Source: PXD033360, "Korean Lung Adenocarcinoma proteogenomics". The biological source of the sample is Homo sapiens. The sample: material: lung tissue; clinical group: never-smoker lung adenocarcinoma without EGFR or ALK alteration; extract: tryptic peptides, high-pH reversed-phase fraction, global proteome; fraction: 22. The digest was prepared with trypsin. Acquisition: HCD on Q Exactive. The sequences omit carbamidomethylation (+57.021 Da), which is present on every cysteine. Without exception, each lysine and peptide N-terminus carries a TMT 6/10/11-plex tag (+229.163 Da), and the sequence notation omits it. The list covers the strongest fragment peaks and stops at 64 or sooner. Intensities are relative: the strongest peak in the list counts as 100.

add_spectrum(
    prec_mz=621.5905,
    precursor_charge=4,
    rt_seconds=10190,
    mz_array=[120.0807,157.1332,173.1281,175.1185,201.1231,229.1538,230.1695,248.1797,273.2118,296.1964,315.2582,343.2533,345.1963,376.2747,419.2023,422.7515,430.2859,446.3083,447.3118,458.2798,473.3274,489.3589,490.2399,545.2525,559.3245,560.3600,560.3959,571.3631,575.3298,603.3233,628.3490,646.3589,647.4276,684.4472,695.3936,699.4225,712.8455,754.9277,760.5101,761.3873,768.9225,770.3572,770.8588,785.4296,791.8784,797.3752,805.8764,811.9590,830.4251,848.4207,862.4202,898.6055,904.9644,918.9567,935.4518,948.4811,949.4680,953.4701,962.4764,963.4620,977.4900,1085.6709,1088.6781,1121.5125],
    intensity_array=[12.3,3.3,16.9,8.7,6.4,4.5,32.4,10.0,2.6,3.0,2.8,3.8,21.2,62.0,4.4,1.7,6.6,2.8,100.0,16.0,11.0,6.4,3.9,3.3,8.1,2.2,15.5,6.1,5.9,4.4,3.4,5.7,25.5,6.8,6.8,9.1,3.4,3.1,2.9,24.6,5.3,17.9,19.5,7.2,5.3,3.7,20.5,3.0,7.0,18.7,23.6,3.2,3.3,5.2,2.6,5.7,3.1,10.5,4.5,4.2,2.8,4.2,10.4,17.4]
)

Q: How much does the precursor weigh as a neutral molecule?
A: 2482.333 Da, from (m/z − 1.00728) × 4.

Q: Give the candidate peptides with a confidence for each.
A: DITSDTSGDFRN[Deamidated]ALLSLAK, probability 98%

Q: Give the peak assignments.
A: y1+ (376.2747), y2+ (447.3118), y3+ (560.3959), y4+ (647.4276), y5+ (760.5101), b1+ (345.1963), b2+ (458.2798), b3+ (559.3245), b4+ (646.3589), b5+ (761.3873), b7+ (949.4680), b9+ (1121.5125), b11++ (712.8455), b12++ (770.3572), b13++ (805.8764), b15++ (918.9567), b16++ (962.4764), b4-H2O+ (628.3490), b16-H2O++ (953.4701), a2+ (430.2859), int. LS-CO (173.1281), int. LS (201.1231), int. DFR (419.2023), int. FRN[Deamidated]A (490.2399), immonium F (120.0807), tag ion (230.1695), b12++ iso1 (770.8588)

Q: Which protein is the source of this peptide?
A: Annexin A1 (ANXA1, P04083), residues 167 to 185.

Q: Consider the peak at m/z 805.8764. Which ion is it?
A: The ion b13++ gives the peak at m/z 805.8764; it corresponds to the first 13 residues (DITSDTSGDFRNA), charge 2+.

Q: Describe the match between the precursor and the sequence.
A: We calculate m/z 621.5903, so the error is +0.3 ppm.

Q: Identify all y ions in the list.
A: y1, y2, y3, y4 and y5.